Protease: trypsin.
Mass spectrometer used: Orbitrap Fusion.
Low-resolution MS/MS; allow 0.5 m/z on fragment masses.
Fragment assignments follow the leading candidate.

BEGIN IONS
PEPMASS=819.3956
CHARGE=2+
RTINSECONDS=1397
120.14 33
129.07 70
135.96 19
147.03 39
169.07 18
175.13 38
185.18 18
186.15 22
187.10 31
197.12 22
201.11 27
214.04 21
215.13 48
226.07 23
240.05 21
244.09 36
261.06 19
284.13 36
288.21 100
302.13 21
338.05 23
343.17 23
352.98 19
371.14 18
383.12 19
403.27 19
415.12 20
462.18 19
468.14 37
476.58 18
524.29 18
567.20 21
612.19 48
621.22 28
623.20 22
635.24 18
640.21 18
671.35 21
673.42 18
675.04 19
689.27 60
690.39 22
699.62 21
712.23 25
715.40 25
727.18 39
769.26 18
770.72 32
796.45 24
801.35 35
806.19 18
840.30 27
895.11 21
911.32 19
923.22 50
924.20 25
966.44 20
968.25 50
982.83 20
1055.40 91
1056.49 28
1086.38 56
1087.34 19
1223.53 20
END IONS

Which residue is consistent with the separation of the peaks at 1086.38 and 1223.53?
With a residue mass of 137.06, histidine (H) matches the gap of 137.15.

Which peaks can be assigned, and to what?
immonium F (120.14) | immonium Y (135.96) | y(1) (175.13) | a(2) (187.10) | b(2)-H2O (197.12) | b(2) (215.13) | b(3)-H2O (284.13) | y(2) (288.21) | b(3) (302.13) | y(3) (403.27) | b(4) (415.12) | y(7)²⁺ (462.18) | a(5) (524.29) | y(9)²⁺ (612.19) | y(11)²⁺ (712.23) | b(6) (715.40) | y(7) (923.22) | y(7) isotope (924.20) | y(8) (1086.38) | y(8) isotope (1087.34) | y(9) (1223.53)

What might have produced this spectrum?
{"TLSLHYFEEDDIR": "99%"}